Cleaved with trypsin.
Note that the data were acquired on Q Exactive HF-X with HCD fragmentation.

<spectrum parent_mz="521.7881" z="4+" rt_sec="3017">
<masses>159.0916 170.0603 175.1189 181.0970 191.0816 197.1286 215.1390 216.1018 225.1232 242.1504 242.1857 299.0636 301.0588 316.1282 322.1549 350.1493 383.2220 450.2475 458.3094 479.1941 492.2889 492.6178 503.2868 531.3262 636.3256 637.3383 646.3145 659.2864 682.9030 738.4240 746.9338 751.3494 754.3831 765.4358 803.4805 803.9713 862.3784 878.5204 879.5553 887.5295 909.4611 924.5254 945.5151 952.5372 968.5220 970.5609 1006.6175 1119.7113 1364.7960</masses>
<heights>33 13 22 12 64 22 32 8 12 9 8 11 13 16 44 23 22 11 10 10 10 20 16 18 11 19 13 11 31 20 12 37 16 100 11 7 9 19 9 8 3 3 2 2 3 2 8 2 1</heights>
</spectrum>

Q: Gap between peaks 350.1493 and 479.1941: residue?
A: The interval measures 129.0448 and matches glutamate (E), residue mass 129.0426.

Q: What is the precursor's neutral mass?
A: 2083.123 Da, which is the difference m/z − 1.00728 multiplied by 4.

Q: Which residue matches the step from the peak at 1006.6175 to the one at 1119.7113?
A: A difference of 113.0938 is observed; it matches leucine or isoleucine (L/I), residue mass 113.0841.

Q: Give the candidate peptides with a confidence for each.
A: YWELQGSTLKIPHVERK
Reliability: high, 99%

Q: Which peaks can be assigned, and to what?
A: [(531.3262, "y4"), (765.4358, "y6"), (383.2220, "y6^2"), (878.5204, "y7"), (1006.6175, "y8"), (1119.7113, "y9"), (1364.7960, "y12"), (682.9030, "y12^2"), (746.9338, "y13^2"), (803.4805, "y14^2"), (350.1493, "b2"), (479.1941, "b3"), (738.4240, "y13-NH3^2"), (322.1549, "a2"), (197.1286, "int. TL-H2O"), (215.1390, "int. TL"), (242.1504, "int. LQ"), (242.1857, "int. LK"), (316.1282, "int. WE"), (159.0916, "imm W")]
Probable second peptide in the scan: RGLSPQDITHAVLR [z=3] - y1 175.1189, y4 458.3094, b7 754.3831, y8 924.5254, b9 968.5220